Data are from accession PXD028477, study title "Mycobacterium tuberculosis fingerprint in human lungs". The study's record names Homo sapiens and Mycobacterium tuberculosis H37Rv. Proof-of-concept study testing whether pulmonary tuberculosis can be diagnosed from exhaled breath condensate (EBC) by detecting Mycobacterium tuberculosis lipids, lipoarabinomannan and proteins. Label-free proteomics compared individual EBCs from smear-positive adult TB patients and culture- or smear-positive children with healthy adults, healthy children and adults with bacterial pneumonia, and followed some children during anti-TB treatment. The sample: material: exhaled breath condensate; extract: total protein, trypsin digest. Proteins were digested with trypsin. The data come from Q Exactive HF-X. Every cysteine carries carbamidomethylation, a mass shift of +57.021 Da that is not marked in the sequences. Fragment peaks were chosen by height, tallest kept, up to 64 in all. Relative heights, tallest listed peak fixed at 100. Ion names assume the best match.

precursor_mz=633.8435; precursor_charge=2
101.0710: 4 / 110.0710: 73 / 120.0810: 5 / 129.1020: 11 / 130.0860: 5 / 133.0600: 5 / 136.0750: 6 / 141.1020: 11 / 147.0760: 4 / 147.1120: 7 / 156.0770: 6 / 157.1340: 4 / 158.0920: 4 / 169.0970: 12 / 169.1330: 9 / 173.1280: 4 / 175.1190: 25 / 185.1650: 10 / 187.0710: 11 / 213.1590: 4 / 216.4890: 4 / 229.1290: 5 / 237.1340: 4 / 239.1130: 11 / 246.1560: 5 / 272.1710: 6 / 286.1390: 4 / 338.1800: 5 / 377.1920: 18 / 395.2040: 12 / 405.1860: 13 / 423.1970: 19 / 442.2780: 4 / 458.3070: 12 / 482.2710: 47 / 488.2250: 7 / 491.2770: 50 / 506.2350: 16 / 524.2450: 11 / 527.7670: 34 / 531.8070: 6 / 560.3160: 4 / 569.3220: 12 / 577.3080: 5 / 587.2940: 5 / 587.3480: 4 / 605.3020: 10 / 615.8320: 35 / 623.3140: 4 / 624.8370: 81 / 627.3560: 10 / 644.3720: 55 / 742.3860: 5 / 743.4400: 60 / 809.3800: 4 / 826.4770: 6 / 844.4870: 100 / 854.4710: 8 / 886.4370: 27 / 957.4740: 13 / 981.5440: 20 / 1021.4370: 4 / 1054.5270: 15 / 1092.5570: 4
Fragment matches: imm(H) = 110.0710; y_1-NH3 = 158.0920; y_1 = 175.1190; b_2 = 187.0710; y_2-NH3 = 229.1290; int(VH) = 237.1340; int(HT) = 239.1130; y_2 = 246.1560; b_3 = 286.1390; int(VHT) = 338.1800; a_4 = 395.2040; b_4 = 423.1970; y_4 = 458.3070; y_9-H2O++ = 482.2710; y_9++ = 491.2770; b_5-H2O = 506.2350; b_5 = 524.2450; y_10-H2O++ = 531.8070; y_11-H2O++ = 560.3160; y_11++ = 569.3220; y_5 = 587.3480; b_6-H2O = 605.3020; b_6 = 623.3140; precursor-H2O++ = 624.8370; y_6 = 644.3720; y_7 = 743.4400; b_8 = 809.3800; y_8-H2O = 826.4770; y_8 = 844.4870; y_9 = 981.5440; b_11 = 1092.5570
Possible identities:
1. EGVHTVGELVAR: very strong, 99%
Modifications: none
Chemical formula: C54H91N17O18
Calculated mass: 1265.6728 Da
Error: -0.3 ppm
Species: Mycobacterium tuberculosis
Neutral mass: 1265.672 Da
Probably co-isolated: IVPAGSDGQGLPR, charge 2, m/z 633.85; its peaks: b_2 = 213.1590; y_2 = 272.1710; y_4 = 442.2780; y_6 = 627.3560; y_7 = 742.3860; y_9 = 886.4370; y_10 = 957.4740; y_11 = 1054.5270